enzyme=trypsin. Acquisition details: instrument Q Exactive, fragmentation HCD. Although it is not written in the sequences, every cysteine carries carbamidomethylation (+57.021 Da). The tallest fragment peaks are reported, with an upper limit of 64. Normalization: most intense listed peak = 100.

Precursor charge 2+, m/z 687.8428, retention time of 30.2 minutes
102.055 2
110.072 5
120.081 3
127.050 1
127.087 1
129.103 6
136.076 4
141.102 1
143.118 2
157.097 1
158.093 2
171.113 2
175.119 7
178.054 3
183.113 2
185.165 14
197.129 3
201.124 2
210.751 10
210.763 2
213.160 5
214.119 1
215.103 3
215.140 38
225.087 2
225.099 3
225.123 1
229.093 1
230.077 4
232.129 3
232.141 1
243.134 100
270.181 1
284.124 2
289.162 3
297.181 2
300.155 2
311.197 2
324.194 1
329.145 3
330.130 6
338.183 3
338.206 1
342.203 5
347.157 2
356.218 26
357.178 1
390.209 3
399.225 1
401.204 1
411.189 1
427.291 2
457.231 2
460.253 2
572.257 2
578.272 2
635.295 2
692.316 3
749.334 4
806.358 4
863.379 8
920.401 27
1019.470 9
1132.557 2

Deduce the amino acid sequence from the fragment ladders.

The precursor is at m/z 687.8428, its charge is 2+, and its neutral mass is 1373.671 Da.

In the y series, reading runs from the C-terminus and begins at water plus a proton (19.018):
y1 175.119: +156.101 = R
y2 232.141: +57.022 = G
y3 289.162: +57.021 = G
y4 390.209: +101.047 = T
y6 578.272: +188.063 = a gap consistent with G + M, or S + T
y7 635.295: +57.023 = G
y8 692.316: +57.021 = G
y9 749.334: +57.018 = G
y10 806.358: +57.024 = G
y11 863.379: +57.021 = G
y12 920.401: +57.022 = G
y13 1019.470: +99.069 = V
y14 1132.557: +113.087 = L/I
From the last y ion to the whole peptide (MH+): 242.12 = a gap consistent with E + L/I, or K + N, or N + Q

b ions read from the N-terminal end; the starting point is a proton (1.007):
b2 243.134: +242.127 = a gap consistent with E + L/I, or K + N
b3 356.218: +113.084 = L/I

That gives [242.127 Da]LVGGGGGG[188.063 Da]TGGR; these steps do not settle the rest. Any L could be I.

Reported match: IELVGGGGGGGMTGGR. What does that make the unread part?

- IE: calculated 242.127, observed 242.127
- GM: calculated 188.062, observed 188.063
Total: 1373.672 Da calculated, 1373.671 Da from the precursor.

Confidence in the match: 0.99
Fragment assignments:
175.119  y(1)
232.141  y(2)
289.162  y(3)
390.209  y(4)
578.272  y(6)
635.295  y(7)
692.316  y(8)
749.334  y(9)
806.358  y(10)
863.379  y(11)
920.401  y(12)
1019.470  y(13)
1132.557  y(14)
243.134  b(2)
356.218  b(3)
158.093  y(1)-NH3
225.123  b(2)-H2O
338.206  b(3)-H2O
215.140  a(2)
129.103  int VG-CO
157.097  int VG
185.165  int LV-CO
213.160  int LV
214.119  int VGG
229.093  int GGGG
270.181  int LVG
324.194  int ELV-H2O
342.203  int ELV
399.225  int ELVG
102.055  imm(E)